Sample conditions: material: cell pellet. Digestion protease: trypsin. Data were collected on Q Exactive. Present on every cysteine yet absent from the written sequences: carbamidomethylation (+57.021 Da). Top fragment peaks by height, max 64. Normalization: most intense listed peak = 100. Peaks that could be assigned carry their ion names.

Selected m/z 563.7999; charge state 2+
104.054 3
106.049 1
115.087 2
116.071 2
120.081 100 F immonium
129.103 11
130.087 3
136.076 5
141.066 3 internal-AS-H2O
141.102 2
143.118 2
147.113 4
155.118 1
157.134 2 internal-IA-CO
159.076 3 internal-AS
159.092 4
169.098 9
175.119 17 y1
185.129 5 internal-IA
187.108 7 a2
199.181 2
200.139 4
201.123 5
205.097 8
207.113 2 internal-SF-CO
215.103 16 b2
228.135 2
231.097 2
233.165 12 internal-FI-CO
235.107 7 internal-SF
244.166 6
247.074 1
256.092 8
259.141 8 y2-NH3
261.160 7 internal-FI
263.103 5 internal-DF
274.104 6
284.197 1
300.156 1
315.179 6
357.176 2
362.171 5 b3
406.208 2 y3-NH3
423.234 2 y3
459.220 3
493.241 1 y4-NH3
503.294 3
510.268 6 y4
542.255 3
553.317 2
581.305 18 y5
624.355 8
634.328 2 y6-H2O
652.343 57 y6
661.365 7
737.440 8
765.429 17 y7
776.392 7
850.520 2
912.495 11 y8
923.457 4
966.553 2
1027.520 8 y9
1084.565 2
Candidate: VDFIAASFTR, probability 0.99
Matched intensity: 67%
Bond coverage: 8 of 9
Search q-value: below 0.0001
Observed mass: 1125.585 Da